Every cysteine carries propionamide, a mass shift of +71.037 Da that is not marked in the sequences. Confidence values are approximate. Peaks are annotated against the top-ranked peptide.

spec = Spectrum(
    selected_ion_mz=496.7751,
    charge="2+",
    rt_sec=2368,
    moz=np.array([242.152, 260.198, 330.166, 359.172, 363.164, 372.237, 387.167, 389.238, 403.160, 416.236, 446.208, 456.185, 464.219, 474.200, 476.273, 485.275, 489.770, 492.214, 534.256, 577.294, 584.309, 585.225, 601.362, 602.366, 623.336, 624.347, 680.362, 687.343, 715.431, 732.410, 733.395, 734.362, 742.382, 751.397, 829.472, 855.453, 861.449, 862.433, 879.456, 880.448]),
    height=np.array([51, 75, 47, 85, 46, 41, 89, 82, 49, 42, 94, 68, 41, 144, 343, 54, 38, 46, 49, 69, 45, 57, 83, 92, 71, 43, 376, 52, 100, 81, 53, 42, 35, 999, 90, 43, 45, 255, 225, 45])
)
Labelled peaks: y2 = 260.198; y3 = 389.238; y4 = 476.273; y5 = 623.336; y6 = 680.362; y7 = 751.397; y8 = 879.456; b2 = 242.152; y7-18 = 733.395; y7-17 = 734.362; y8-18 = 861.449; y8-17 = 862.433; int(SEL) = 330.166; int(AGFS) = 363.164
First choice: LQAGFSELK (prob. 0.99)
Modifications: none
Chemical formula: C45H73N11O14
Calculated mass: 991.5338 Da
Cleavages seen: 7 of 8
Protein match: Aspartyl aminopeptidase (DNPEP, Q9ULA0)
Precursor neutral mass: 991.536 Da

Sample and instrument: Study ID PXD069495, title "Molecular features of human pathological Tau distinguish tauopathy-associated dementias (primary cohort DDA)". This sample is of Homo sapiens origin. The sample: material: cerebral cortex; clinical group: chronic traumatic encephalopathy; extract: sarkosyl-insoluble fraction. Cleavage enzyme: trypsin. Acquisition was done on timsTOF Pro.